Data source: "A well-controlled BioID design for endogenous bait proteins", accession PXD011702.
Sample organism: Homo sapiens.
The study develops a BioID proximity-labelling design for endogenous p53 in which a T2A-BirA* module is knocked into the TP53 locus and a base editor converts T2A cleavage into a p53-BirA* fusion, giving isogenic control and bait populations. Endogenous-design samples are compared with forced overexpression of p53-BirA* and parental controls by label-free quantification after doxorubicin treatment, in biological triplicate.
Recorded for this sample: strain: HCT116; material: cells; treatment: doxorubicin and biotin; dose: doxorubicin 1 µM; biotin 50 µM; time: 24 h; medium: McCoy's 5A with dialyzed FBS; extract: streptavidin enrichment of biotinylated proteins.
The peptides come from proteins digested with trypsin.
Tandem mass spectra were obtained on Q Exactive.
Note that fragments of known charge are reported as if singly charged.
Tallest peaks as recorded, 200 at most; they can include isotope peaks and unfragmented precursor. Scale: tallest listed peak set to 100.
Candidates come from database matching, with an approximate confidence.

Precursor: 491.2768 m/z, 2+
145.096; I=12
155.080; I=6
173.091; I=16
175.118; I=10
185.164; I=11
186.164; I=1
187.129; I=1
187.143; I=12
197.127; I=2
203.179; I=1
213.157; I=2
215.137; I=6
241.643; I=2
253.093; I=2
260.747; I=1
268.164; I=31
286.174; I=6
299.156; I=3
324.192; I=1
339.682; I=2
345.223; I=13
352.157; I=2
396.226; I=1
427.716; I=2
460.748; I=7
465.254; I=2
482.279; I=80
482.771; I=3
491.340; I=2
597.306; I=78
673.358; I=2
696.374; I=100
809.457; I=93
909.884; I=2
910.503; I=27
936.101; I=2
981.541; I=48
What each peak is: y1 = 175.12, y3 = 345.22, y4 = 482.28, y4++ = 241.64, y5 = 597.31, y5++ = 299.16, y6 = 696.37, y7 = 809.46, y8 = 910.50, b2 = 173.09, b3 = 286.17, y4-NH3 = 465.25, y6-H2O++ = 339.68, y7-H2O++ = 396.23, b2-H2O = 155.08, b3-H2O = 268.16, a2 = 145.10, p = 981.54, int. LV-CO = 185.16, int. TL-CO = 187.14, int. TL-H2O = 197.13, int. LV = 213.16, int. TL = 215.14, int. DH = 253.09, int. VDH = 352.16
Peptide: ATLVDHGIR
Estimated confidence: 99%
PTMs: none | Molecular formula: C42H72N14O13 | Error: -1.3 ppm | Intensity explained: 96% | Species: Homo sapiens | Order not fixed by the main ion series: G7-I8